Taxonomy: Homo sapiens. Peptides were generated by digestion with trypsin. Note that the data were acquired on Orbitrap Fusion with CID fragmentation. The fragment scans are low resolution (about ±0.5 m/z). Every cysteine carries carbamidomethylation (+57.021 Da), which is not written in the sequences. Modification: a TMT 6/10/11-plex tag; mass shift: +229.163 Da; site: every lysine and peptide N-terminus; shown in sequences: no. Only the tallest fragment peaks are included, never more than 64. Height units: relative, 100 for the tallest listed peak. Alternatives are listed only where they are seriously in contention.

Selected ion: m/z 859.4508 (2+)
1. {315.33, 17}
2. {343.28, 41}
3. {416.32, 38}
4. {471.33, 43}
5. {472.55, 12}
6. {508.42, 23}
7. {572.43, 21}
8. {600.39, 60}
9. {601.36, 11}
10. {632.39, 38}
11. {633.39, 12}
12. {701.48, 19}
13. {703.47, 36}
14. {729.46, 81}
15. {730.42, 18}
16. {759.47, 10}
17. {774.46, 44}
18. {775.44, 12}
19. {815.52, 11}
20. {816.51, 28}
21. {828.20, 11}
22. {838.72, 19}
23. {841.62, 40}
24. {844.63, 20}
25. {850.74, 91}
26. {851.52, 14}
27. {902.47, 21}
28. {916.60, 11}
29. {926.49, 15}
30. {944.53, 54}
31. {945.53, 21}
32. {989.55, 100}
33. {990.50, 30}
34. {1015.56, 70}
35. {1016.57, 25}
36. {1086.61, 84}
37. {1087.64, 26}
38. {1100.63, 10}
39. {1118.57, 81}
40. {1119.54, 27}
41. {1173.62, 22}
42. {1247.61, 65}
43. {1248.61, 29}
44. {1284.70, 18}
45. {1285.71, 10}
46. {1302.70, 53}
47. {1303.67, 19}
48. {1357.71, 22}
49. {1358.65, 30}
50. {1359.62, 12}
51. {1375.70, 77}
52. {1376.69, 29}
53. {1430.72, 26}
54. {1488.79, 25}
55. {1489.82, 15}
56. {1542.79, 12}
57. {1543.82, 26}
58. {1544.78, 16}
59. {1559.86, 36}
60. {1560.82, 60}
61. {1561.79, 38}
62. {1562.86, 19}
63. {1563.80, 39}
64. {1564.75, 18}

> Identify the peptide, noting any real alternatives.
1) LQEESQAASEQLR - 0.99

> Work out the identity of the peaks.
416.32: y3
632.39: y5
703.47: y6
774.46: y7
902.47: y8
989.55: y9
1118.57: y10
1247.61: y11
1375.70: y12
343.28: b1
471.33: b2
600.39: b3
729.46: b4
816.51: b5
944.53: b6
1015.56: b7
1086.61: b8
1173.62: b9
1302.70: b10
1430.72: b11
1543.82: b12
1100.63: y10-H2O
1357.71: y12-H2O
1358.65: y12-NH3
926.49: b6-H2O
1284.70: b10-H2O
315.33: a1
572.43: a3
701.48: a4
850.74: p-H2O++
601.36: b3 isotope
633.39: y5 isotope
730.42: b4 isotope
775.44: y7 isotope
945.53: b6 isotope
990.50: y9 isotope
1016.57: b7 isotope
1087.64: b8 isotope
1119.54: y10 isotope
1248.61: y11 isotope
1285.71: b10-H2O isotope
1303.67: b10 isotope
1359.62: y12-NH3 isotope
1376.69: y12 isotope
1544.78: b12 isotope